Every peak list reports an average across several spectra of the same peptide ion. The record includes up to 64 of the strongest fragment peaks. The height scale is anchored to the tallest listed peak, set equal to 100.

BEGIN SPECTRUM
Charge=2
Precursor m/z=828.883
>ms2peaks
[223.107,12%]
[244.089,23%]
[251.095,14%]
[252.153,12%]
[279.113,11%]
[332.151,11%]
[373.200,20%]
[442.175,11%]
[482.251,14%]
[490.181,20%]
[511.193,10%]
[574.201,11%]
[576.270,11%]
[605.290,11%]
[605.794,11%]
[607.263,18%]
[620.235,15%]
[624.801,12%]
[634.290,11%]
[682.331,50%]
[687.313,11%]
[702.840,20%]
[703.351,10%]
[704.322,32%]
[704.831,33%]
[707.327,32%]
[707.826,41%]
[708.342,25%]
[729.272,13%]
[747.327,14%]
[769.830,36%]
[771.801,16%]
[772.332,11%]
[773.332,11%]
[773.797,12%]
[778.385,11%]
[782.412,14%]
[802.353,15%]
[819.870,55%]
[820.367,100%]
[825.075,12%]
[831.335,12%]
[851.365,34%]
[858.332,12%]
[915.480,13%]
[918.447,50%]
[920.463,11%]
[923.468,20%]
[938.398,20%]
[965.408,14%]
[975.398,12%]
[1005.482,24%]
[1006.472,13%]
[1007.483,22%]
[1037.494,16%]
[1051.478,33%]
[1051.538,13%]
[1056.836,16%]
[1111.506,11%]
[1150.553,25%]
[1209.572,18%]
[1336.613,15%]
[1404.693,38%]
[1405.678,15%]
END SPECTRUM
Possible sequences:
1. ENFGGFSHVMFATGR [0.90]
Theoretical neutral mass: 1655.7515 Da
Fragment matches:
b2 244.089
y11++ 605.290
y11++ isotope 605.794
y12-H2O++ 624.801
y6 682.331
y13++ 707.327
y13++ isotope 707.826
prec-H2O++ 819.870
prec-NH3++ 820.367
b8-H2O 858.332
y8 918.447
b9 975.398
y9 1005.482
y9 isotope 1006.472
y11 1209.572

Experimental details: The sample was sourced from Zea mays. The experiment used CID for fragmentation.